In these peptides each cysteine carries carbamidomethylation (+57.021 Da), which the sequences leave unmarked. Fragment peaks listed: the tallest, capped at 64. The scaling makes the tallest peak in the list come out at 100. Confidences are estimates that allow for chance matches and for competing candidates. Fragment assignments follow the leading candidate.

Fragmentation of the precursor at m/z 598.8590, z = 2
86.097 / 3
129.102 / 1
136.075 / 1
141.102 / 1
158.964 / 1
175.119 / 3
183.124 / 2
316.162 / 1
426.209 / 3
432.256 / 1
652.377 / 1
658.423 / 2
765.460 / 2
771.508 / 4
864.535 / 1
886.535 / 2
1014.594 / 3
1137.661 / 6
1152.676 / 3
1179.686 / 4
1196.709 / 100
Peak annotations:
| m/z | ion |
|---|---|
| 86.097 | L/I immonium |
| 175.119 | y1 |
| 183.124 | b1 |
| 316.162 | y3-NH3 |
| 426.209 | b3 |
| 432.256 | y4 |
| 652.377 | b5 |
| 658.423 | y6 |
| 765.460 | b6 |
| 771.508 | y7 |
| 864.535 | b7 |
| 886.535 | y8 |
| 1014.594 | y9 |
| 1196.709 | prec |
Top candidate: [Delta:H(2)C(2)]-RQDILIVTGR
P(correct): 85%
Other candidates: another sequence or form - 15%
Modifications: an acetaldehyde adduct on the N-terminus
Matched intensity: 88%
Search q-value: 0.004
Protein: Ammonia monooxygenase subunit B (amoB, A0A2I7UGI0)
Position in protein: 80-89
Taxon: Candidatus Nitrosocaldus
Precursor neutral mass: 1195.703 Da
Order taken from the database: T8-G9

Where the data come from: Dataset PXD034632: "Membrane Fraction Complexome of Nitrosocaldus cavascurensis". Material from Candidatus Nitrosocaldus cavascurensis was analysed. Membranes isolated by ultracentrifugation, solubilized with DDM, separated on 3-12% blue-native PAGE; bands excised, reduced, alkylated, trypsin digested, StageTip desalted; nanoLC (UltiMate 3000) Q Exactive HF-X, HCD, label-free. Sample details: material: cell membrane fraction; medium: freshwater medium with 1 mM ammonium chloride and 1 mM pyruvate; setting: bioreactor batch culture at 68 °C, pH 7.0; extract: n-dodecyl-beta-D-maltoside solubilized membrane proteins, blue-native PAGE gel bands. Proteolysis was carried out with trypsin. Fragments with a clear isotope pattern were recalculated as singly charged ions.